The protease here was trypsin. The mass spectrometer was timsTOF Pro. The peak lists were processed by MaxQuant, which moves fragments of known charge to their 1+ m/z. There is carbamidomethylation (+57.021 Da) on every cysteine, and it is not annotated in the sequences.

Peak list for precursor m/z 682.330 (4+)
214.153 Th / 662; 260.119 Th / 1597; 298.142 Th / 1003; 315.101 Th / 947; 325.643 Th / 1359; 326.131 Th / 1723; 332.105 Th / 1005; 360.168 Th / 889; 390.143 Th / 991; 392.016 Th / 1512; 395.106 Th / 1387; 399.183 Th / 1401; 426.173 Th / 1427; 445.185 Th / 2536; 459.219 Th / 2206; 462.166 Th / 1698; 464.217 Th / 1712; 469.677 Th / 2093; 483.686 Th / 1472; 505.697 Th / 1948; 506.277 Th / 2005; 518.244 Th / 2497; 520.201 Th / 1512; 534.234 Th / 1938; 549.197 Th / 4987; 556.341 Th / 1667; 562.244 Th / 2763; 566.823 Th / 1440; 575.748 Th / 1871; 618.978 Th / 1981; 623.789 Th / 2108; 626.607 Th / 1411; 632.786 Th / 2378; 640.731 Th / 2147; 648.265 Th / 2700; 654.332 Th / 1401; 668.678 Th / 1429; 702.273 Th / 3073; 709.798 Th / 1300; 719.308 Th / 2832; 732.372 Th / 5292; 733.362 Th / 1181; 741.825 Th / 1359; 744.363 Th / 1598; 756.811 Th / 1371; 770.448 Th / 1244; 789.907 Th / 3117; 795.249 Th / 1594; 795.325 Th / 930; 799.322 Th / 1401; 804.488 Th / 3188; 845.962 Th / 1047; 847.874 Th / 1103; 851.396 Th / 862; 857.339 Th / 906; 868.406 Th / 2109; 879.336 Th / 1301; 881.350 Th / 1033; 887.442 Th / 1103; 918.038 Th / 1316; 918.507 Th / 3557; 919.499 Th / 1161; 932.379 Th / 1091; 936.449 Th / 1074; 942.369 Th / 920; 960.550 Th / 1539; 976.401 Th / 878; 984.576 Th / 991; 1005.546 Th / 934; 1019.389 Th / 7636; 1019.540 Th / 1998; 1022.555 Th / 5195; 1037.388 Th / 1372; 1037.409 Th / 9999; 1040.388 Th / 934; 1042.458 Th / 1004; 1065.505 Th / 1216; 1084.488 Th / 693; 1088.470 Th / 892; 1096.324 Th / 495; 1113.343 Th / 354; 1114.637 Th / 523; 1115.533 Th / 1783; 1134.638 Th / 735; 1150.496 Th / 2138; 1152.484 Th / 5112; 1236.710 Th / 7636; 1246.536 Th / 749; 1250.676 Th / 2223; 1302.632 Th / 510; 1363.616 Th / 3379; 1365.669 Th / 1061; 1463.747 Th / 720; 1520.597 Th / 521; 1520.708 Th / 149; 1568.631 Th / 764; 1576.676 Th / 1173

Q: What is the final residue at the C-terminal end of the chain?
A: K = lysine.

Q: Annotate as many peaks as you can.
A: 506.277 (y4+), 918.507 (y8+), 1019.540 (y9+ +T), 566.823 (y10++ +L), 1463.747 (y13+ +TDD), 732.372 (y13++), 549.197 (b4+), 648.265 (b5+ +V), 719.308 (b6+ +A), 879.336 (b7+ +C), 483.686 (b8++ +S), 1037.409 (b9+ +A), 1150.496 (b10+ +L), 575.748 (b10++), 1114.637 (y10-H2O+), 395.106 (b3-NH3+), 702.273 (b6-NH3+), 1019.389 (b9-H2O+), 1246.536 (b11-NH3+), 623.789 (b11-NH3++), 1576.676 (b14-H2O+), 360.168 (int. CAK), 390.143 (int. ACSA)

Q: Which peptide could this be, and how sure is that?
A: NHCHVACSALITDDLTDAILCAKK
Est. probability: 99%
Other candidates: none in contention

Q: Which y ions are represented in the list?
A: y4, y8, y9, y10 and y13.

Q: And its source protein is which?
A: Lysozyme-like protein 1 (Lyzl1, Q9CPX3), residues 92 to 115.

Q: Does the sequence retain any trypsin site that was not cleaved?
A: Count: 1. Location: after K23.